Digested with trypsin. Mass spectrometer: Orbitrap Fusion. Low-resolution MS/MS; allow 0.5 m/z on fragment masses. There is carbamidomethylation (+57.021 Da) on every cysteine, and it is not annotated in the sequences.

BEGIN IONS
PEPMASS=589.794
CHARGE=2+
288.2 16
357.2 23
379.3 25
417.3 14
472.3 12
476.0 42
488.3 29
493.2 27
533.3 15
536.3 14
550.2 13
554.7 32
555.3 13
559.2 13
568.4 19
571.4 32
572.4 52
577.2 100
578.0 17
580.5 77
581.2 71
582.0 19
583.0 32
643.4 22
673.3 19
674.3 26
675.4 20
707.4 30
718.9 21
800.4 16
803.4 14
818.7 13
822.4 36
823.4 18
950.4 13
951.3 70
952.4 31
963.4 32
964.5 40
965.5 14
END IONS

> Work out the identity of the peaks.
b3	357.2
y3	379.3
b4	472.3
y4	493.2
y9(2+)	533.3
p-H2O(2+)	580.5
y6	707.4
b7	800.4
y7	822.4
y7 iso1	823.4
y8	951.3
y8 iso1	952.4

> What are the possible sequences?
  LNEDLTNGFR: 99%

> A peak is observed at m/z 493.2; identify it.
The signal at m/z 493.2 corresponds to y4, namely the last 4 residues (NGFR), charge 1+.